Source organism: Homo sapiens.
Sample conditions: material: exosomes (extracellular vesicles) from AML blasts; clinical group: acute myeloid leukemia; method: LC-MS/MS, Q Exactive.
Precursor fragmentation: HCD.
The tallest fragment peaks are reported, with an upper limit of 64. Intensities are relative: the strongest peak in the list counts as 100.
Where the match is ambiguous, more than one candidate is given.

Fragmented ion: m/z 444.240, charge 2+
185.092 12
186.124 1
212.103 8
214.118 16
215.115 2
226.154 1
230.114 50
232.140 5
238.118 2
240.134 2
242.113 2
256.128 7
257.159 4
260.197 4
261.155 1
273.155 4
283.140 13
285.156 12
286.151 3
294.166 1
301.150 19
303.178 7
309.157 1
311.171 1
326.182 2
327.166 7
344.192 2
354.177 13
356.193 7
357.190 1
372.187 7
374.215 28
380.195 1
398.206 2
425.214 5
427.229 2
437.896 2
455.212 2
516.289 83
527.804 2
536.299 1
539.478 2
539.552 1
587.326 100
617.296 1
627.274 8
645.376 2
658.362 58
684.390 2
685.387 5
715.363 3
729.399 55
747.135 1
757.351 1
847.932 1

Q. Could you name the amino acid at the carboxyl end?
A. Arginine, i.e. R.

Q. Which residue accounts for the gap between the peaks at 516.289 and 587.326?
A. Observed difference: 71.037. Matching residue: alanine (A). Residue mass: 71.037.

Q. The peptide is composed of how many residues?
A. Residues: 11.

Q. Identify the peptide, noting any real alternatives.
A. SAAAAAAAAGR [99%]

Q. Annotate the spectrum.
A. 587.33 (y7), 516.29 (y6), 658.36 (y8), 729.40 (y9), 230.11 (b3), 374.22 (y4), 301.15 (b4), 214.12 (int. AAA), 354.18 (b5-H2O), 283.14 (b4-H2O), 285.16 (int. AAAA), 212.10 (b3-H2O), 303.18 (y3), 372.19 (b5), 232.14 (y2), 425.21 (b6-H2O), 273.16 (a4), 286.15 (y3-NH3), 215.12 (y2-NH3), 344.19 (a5), 357.19 (y4-NH3), 294.17 (y7++)

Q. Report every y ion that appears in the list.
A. y2, y3, y4, y6, y7, y8 and y9.